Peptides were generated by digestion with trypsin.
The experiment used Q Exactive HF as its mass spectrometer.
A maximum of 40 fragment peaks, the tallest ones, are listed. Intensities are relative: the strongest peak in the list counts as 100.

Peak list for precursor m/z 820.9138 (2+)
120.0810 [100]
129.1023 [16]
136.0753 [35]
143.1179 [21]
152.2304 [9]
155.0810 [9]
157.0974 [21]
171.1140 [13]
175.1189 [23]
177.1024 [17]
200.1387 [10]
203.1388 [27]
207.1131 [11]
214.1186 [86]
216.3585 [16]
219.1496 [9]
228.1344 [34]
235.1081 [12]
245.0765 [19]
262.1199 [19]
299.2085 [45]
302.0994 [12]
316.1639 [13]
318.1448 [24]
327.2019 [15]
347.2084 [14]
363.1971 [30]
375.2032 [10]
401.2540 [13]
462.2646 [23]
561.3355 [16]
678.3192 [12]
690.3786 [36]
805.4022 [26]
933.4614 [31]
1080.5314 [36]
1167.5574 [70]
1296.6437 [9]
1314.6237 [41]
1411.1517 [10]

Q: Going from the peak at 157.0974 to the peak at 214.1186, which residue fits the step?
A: Observed 57.0212, residue mass 57.0215, matched to glycine (G).

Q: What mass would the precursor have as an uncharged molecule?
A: 1639.813 Da, calculated as (m/z − 1.00728) × 2.

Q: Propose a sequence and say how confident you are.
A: VGGLFTFQDDVVTSR (very high, 99%)

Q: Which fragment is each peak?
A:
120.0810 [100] [F immonium]
129.1023 [16] [a2]
136.0753 [35] [unassigned]
143.1179 [21] [internal GL-28]
152.2304 [9] [unassigned]
155.0810 [9] [unassigned]
157.0974 [21] [b2]
171.1140 [13] [internal GL]
175.1189 [23] [y1]
177.1024 [17] [unassigned]
200.1387 [10] [unassigned]
203.1388 [27] [unassigned]
207.1131 [11] [unassigned]
214.1186 [86] [b3]
216.3585 [16] [unassigned]
219.1496 [9] [unassigned]
228.1344 [34] [internal GGL]
235.1081 [12] [unassigned]
245.0765 [19] [unassigned]
262.1199 [19] [unassigned]
299.2085 [45] [a4]
302.0994 [12] [unassigned]
316.1639 [13] [unassigned]
318.1448 [24] [unassigned]
327.2019 [15] [b4]
347.2084 [14] [unassigned]
363.1971 [30] [y3]
375.2032 [10] [internal GGLF]
401.2540 [13] [unassigned]
462.2646 [23] [y4]
561.3355 [16] [y5]
678.3192 [12] [unassigned]
690.3786 [36] [unassigned]
805.4022 [26] [unassigned]
933.4614 [31] [unassigned]
1080.5314 [36] [unassigned]
1167.5574 [70] [y10]
1296.6437 [9] [unassigned]
1314.6237 [41] [y11]
1411.1517 [10] [unassigned]